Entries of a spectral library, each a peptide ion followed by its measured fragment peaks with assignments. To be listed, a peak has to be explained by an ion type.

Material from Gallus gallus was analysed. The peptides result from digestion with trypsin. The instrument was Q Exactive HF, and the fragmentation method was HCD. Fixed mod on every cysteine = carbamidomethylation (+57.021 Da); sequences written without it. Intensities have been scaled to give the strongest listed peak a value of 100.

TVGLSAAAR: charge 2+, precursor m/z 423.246
> 129.102,9 internal VG-CO
> 143.118,4 internal GL-CO
> 157.096,1 internal VG
> 158.093,3 y1-NH3
> 171.113,2 internal GL
> 173.128,100 a2
> 175.119,10 y1
> 183.113,2 b2-H2O
> 201.123,16 b2
> 229.130,1 y2-NH3
> 240.133,2 b3-H2O
> 258.145,7 b3
> 300.165,2 y3-NH3
> 317.193,1 y3
> 329.182,1 internal GLSA
> 388.229,2 y4
> 475.263,11 y5
> 588.347,2 y6
> 627.354,1 y7-H2O
> 645.368,40 y7
Match confidence: 99%

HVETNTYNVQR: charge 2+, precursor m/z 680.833
> 136.075,3 imm Y
> 158.092,1 y1-NH3
> 175.119,13 y1
> 201.123,2 internal VE-CO
> 209.140,100 a2
> 216.098,1 internal TN
> 229.118,2 internal VE
> 237.135,52 b2
> 286.151,3 y2-NH3
> 303.178,3 y2
> 348.167,16 b3-H2O
> 366.178,3 b3
> 402.246,2 y3
> 516.289,2 y4
> 780.404,4 y6
> 877.410,1 y7-NH3
> 894.443,6 y7
> 977.472,1 y8-H2O
> 995.489,14 y8
> 1106.516,5 y9-H2O
> 1124.531,54 y9
> 1223.600,19 y10
Match confidence: 99%

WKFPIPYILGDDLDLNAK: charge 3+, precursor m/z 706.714
> 120.081,57 imm F
> 129.102,52 y1-H2O
> 130.086,7 y1-NH3
> 136.076,42 imm Y
> 143.118,9 internal LG-CO
> 147.113,22 y1
> 159.092,73 imm W
> 171.113,11 internal LG
> 183.149,31 internal PI-CO
> 199.180,19 internal IL-CO
> 201.123,31 y2-NH3
> 211.145,15 internal PI
> 217.134,11 internal FP-CO
> 218.151,18 y2
> 227.176,9 internal IL
> 229.118,12 internal DL
> 233.129,50 internal PY-CO
> 245.129,15 internal FP
> 261.124,66 internal PY
> 288.083,10 internal GDD
> 298.155,19 b2-NH3
> 332.193,40 y3
> 343.161,7 internal DLN
> 344.146,10 internal DDL
> 358.212,8 internal FPI
> 374.209,29 internal IPY
> 401.166,9 internal LGDD
> 445.280,35 y4
> 462.250,14 b3
> 559.305,13 b4
> 560.305,27 y5
> 655.365,11 b5-NH3
> 672.388,23 b5
> 673.390,27 y6
> 788.423,20 y7
> 903.435,22 y8
> 915.487,7 b7-NH3
> 932.505,35 b7
> 960.463,100 y9
> 1045.586,16 b8
> 1073.547,45 y10
> 1186.638,8 y11
Match confidence: 99%